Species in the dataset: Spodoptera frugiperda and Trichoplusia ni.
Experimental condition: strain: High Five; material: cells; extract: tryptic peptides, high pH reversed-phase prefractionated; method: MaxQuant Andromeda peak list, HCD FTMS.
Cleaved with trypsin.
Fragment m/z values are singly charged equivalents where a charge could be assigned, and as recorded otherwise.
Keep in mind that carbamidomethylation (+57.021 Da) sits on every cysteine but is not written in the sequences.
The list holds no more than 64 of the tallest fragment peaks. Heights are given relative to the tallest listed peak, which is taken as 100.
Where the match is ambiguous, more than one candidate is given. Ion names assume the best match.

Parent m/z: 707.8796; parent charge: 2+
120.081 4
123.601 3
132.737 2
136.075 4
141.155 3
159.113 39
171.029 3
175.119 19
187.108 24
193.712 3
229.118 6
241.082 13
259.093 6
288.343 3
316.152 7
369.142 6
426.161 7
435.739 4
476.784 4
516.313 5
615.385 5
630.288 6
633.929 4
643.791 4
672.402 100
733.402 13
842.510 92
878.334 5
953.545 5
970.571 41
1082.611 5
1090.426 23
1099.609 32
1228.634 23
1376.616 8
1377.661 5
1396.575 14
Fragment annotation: 175.119 y(1) +R; 516.313 y(4) +ELV; 615.385 y(5) +V; 672.402 y(6) +G; 842.510 y(8) +GI; 970.571 y(9) +Q; 1099.609 y(10) +E; 1228.634 y(11) +E; 187.108 b(2) +SV; 316.152 b(3) +E; 953.545 y(9)-NH3; 476.784 y(9)-H2O++; 159.113 a(2); 229.118 internal-VE; 241.082 internal-EE-H2O; 259.093 internal-EE
Plausible peptides:
1. SVEEQGIGVELVR, probability 0.99
Mods: none | Molecular formula: C60H103N17O22 | Calculated monoisotopic mass: 1413.7464 Da | Intensity explained: 77% | Cleavages seen: 8 of 12